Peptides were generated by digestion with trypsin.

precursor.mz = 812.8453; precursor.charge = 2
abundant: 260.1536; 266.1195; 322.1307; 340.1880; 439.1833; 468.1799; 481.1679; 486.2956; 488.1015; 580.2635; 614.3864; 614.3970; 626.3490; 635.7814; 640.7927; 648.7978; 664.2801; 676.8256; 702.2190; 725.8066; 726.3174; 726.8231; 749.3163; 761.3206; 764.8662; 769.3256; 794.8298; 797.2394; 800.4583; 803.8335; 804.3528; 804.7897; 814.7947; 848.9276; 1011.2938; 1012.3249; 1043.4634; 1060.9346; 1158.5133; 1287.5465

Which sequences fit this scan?
SSYEDY(+79.97)ADKPLEK
Estimated confidence: high

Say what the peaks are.
y4 = 486.30 | y5 = 614.39 | y7 = 800.46 | y8 = 1043.46 | y9 = 1158.51 | y10 = 1287.55 | y11++ = 725.81 | y12++ = 769.33 | b8 = 1011.29 | parent-H2O++ = 803.83 | PLE internal = 340.19

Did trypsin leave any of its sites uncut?
Zero.

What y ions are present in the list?
y4, y5, y7, y8, y9, y10, y11 and y12.